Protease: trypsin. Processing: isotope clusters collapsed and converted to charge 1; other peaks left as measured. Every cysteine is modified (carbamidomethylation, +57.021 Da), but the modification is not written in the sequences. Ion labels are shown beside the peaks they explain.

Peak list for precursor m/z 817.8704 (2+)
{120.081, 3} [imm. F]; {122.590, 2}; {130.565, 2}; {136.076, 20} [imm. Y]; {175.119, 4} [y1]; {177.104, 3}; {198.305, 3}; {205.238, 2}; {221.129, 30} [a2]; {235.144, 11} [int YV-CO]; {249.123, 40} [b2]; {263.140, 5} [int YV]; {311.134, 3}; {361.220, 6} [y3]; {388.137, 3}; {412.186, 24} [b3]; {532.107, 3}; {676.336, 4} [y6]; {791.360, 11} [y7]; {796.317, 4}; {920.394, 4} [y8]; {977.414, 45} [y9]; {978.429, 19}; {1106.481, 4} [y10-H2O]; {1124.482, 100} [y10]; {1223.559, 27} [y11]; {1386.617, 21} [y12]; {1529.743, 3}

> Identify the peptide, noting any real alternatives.
TFYVFGEDEADSVR
Estimated confidence: high, 99%
Other contenders: nothing close